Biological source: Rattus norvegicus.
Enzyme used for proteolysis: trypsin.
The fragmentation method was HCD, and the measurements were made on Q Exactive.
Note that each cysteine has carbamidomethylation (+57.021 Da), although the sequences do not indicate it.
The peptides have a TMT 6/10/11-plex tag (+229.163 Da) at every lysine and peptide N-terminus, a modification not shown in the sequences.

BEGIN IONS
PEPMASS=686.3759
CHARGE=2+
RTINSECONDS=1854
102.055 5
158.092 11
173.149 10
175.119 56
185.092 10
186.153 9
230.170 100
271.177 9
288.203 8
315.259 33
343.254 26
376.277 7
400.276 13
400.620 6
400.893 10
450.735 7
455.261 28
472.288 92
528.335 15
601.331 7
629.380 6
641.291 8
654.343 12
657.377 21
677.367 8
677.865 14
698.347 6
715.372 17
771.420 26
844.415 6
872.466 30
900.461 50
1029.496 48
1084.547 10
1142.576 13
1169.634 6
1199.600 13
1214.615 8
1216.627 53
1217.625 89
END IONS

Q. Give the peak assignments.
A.
* 102.055 = immonium E
* 158.092 = y1-NH3
* 175.119 = y1
* 185.092 = PS internal
* 230.170 = cleaved tag
* 271.177 = y2-NH3
* 288.203 = y2
* 315.259 = a1
* 343.254 = b1
* 400.276 = b2
* 455.261 = y4-NH3
* 472.288 = y4
* 528.335 = b3
* 601.331 = y5
* 629.380 = a4
* 657.377 = b4
* 677.367 = precursor-H2O²⁺
* 677.865 = precursor-NH3²⁺
* 698.347 = y6-NH3
* 715.372 = y6
* 771.420 = b5
* 844.415 = y7
* 872.466 = a6
* 900.461 = b6
* 1029.496 = y9
* 1084.547 = b8

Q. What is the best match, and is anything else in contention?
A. IGQENEPSIR
Match confidence: almost certain

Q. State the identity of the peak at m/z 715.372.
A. m/z 715.372: y6, the last 6 residues (NEPSIR), charge 1+.

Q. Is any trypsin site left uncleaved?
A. There are none.